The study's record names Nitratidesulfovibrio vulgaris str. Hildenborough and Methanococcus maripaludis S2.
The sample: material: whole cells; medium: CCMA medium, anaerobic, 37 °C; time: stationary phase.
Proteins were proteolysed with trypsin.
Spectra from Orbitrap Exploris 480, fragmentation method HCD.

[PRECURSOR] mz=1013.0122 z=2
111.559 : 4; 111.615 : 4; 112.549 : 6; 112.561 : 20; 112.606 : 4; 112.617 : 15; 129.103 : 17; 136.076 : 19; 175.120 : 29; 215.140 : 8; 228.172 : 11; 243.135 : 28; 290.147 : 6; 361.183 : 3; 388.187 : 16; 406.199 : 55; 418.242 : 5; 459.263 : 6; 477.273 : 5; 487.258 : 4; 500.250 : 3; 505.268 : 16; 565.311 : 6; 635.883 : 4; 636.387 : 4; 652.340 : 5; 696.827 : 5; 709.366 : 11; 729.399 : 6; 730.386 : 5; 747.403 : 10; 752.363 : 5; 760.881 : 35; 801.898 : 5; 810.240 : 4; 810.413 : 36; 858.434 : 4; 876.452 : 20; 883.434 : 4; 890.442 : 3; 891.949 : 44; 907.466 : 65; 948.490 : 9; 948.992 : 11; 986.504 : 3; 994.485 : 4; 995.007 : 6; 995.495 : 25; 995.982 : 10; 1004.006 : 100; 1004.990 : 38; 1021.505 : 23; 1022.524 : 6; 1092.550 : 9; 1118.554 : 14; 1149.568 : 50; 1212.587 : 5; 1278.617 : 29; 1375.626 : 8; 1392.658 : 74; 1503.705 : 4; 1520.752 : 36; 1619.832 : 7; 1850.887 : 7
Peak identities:
y1 +R 175.120
y2 +D 290.147
y3 +K 418.242
y4 +F 565.311
y5 +S 652.340
y6 +G 709.366
y7 +T 810.413
y8 +P 907.466
y9 +N 1021.505
y10 +A 1092.550
y11 +G 1149.568
y12 +E 1278.617
y13 +N 1392.658
y13²⁺ 696.827
y14 +K 1520.752
y14²⁺ 760.881
y15 +V 1619.832
y16²⁺ +Y 891.949
y17²⁺ +L 948.490
b2 +EL 243.135
b3 +Y 406.199
b4 +V 505.268
b6 +KN 747.403
b7 +E 876.452
b10 +GAN 1118.554
b17 1850.887
y8-NH3 890.442
y13-NH3 1375.626
y14-NH3²⁺ 752.363
y15-NH3²⁺ 801.898
y16-NH3²⁺ 883.434
b3-H2O 388.187
b4-H2O 487.258
b6-H2O 729.399
b6-NH3 730.386
b7-H2O 858.434
b9-H2O 986.504
a2 215.140
a4 477.273
parent-H2O²⁺ 1004.006
internal VK 228.172
imm. Y 136.076
y17²⁺ M+1 948.992
Proposed peptide: ELYVKNEGANPTGSFKDR (confidence 0.99)
Precursor mass error: +6.7 ppm; Explained intensity: 82%; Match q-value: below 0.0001; Protein's organism: Methanococcus maripaludis